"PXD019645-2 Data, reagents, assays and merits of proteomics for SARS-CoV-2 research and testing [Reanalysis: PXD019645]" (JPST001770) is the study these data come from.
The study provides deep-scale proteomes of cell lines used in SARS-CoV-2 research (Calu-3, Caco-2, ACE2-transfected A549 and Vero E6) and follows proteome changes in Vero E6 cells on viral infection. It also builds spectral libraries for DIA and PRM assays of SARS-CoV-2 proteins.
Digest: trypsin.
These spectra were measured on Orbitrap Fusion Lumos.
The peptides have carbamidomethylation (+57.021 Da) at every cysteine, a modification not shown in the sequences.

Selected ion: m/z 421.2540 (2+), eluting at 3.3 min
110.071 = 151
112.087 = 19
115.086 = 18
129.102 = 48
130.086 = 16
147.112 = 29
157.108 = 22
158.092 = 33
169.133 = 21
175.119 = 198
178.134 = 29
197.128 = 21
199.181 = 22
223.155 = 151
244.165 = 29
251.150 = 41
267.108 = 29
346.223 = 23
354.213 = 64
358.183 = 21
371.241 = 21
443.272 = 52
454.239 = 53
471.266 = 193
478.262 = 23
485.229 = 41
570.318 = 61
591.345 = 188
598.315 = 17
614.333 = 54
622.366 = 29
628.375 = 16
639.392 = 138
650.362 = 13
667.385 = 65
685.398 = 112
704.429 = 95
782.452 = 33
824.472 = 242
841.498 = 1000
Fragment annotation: 175.12 (y1 +R) | 371.24 (y3 +PV) | 628.38 (y6 +GSL) | 685.40 (y7 +G) | 358.18 (b4) | 471.27 (b5 +L) | 667.39 (b7 +PV) | 157.11 (y1-H2O) | 158.09 (y1-NH3) | 354.21 (y3-NH3) | 454.24 (b5-NH3) | 650.36 (b7-NH3) | 443.27 (a5) | 639.39 (a7) | 841.50 (precursor) | 112.09 (immonium R-NH3)
What it could be:
1) RGGSLPVR	0.99
Theoretical neutral mass: 840.4930 Da
Precursor mass error: +0.5 ppm
Explained intensity: 59%
Cleavages seen: 5 of 7
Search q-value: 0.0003